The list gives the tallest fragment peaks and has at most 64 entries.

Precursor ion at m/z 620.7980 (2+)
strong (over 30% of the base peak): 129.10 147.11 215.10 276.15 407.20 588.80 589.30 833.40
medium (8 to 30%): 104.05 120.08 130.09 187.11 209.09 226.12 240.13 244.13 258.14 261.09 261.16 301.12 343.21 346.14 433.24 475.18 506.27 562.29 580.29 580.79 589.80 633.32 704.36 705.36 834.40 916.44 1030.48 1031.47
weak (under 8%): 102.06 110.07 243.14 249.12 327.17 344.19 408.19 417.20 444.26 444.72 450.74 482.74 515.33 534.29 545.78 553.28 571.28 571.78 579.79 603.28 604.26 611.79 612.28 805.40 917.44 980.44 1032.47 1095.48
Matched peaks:
147.11	y1
261.16	y2
475.18	y4
244.13	b2
407.20	b3
506.27	b4
980.44	b8
129.10	y1-H2O
243.14	y2-H2O
571.28	y5-NH3
226.12	b2-H2O
102.06	a1
611.79	prec-H2O++
408.19	b3 iso1
Assignment: ENYVM(ox)LVDNK
Assignment confidence: 0.98
Competing matches: none in contention
Calculated mass: 1239.5805 Da | Error: +0.7 ppm | Backbone bonds with an ion: 6 of 9

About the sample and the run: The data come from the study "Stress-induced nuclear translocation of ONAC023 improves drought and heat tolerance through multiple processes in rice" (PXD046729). Organism of origin: Oryza sativa. Experimental condition: strain: Zhonghua 11 (japonica); material: seedlings; extract: anti-FLAG immunoprecipitation, in-gel trypsin digest. Spectrometer: LTQ Orbitrap Velos. Fragments were measured at unit resolution, so match them within 0.5 m/z.